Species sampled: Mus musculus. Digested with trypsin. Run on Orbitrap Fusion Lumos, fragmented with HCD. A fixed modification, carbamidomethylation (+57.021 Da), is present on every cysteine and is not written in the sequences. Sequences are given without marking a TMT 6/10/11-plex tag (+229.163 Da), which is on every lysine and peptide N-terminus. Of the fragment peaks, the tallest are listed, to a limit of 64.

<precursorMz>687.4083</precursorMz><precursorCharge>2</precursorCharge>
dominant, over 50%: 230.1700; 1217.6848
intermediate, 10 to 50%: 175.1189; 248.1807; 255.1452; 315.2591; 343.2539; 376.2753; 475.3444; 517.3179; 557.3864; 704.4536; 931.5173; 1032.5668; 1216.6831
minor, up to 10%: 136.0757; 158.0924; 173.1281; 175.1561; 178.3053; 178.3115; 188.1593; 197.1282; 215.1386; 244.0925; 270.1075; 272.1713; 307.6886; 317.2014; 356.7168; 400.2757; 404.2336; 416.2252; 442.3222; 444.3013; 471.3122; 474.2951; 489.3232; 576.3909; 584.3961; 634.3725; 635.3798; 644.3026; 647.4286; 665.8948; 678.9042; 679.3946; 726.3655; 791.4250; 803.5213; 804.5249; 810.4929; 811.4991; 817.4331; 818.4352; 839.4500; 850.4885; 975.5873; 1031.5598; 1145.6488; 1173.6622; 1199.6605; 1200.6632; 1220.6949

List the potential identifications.
LTLFVNGQPR, near certain

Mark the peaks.
230.1700 is whole tag; 343.2539 is b1+; 315.2591 is a1+; 255.1452 is y2-NH3+; 704.4536 is b4+; 557.3864 is b3+; 175.1189 is y1+; 444.3013 is b2+; 272.1713 is y2+; 1031.5598 is y9+; 804.5249 is b5+ isotope; 803.5213 is b5+; 818.4352 is y7+ isotope; 817.4331 is y7+; 158.0924 is y1-NH3+

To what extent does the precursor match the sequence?
With a calculated m/z of 687.4088, the error comes to -0.7 ppm.

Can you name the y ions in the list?
y1, y2, y7 and y9.

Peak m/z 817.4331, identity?
At m/z 817.4331 the ion is y7+, which denotes the last 7 residues (FVNGQPR), charge 1+.

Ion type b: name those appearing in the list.
b1, b2, b3, b4 and b5.